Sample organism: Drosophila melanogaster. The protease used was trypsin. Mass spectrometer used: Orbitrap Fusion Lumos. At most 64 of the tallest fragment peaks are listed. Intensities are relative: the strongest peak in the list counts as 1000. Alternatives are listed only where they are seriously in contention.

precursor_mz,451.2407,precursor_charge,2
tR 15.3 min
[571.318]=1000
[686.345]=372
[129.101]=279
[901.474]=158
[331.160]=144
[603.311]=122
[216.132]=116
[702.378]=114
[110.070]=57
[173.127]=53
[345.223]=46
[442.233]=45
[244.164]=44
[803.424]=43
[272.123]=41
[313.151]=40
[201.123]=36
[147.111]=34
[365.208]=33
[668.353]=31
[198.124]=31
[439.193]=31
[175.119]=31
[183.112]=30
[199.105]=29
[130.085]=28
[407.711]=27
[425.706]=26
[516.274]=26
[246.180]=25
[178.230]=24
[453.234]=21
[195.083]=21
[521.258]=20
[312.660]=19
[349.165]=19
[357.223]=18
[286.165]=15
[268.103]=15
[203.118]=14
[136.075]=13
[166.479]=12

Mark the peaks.
175.12,y1 +R
345.22,y3 +GL
571.32,y5 +PE
286.17,y5 2+
686.35,y6 +D
216.13,b2 +SK
331.16,b3 +D
198.12,b2-H2O
199.11,b2-NH3
313.15,b3-H2O
442.23,parent-H2O 2+
901.47,parent

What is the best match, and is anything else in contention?
SKDPEGLR [0.90]

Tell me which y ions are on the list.
y1, y3, y5 and y6.